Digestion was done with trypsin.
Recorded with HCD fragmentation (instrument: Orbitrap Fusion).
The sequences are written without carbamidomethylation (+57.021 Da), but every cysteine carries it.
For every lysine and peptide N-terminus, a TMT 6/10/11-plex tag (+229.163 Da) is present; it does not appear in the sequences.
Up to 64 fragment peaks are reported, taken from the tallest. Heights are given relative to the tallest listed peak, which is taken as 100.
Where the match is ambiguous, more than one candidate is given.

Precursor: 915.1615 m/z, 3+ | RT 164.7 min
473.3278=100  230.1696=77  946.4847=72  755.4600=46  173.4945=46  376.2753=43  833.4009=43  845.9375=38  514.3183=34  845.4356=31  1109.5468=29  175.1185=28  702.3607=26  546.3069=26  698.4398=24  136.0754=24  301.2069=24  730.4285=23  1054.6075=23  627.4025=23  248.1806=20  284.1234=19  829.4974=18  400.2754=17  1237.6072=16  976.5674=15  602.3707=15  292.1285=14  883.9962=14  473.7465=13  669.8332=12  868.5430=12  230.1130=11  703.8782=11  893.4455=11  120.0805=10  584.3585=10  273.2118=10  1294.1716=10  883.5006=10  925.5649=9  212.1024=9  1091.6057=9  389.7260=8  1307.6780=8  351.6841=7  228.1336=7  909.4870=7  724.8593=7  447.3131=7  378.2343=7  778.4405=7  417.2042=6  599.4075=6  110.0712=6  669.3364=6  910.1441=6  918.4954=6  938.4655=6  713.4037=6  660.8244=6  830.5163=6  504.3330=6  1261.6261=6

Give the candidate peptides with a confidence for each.
AVNIAGIGEPGEVTDAIEMKDR
Confidence: very strong, 99%
Other contenders: -

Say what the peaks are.
- 230.1696: cleaved tag
- 755.4600: b6
- 845.9375: y13++ iso1
- 514.3183: b3
- 845.4356: y13++
- 175.1185: y1
- 546.3069: y7++
- 698.4398: b5
- 301.2069: b1
- 1054.6075: b9
- 627.4025: b4
- 284.1234: int(GEP)
- 400.2754: b2
- 868.5430: b7
- 703.8782: y10++
- 273.2118: a1
- 925.5649: b8
- 1091.6057: y7
- 389.7260: y4++
- 1307.6780: y9
- 228.1336: int(GIG)
- 909.4870: precursor-NH3+++
- 778.4405: y4
- 599.4075: a4
- 938.4655: y15++
Further peaks fit a co-eluting peptide: SQQEMLYQTQMTAFVQEPK/3 at m/z 915.80, with y1 376.2753, y2 473.3278, y3 602.3707, b4 702.3607, y4 730.4285, y5 829.4974, b5 833.4009, b6 946.4847, y6 976.5674, b7 1109.5468, b8 1237.6072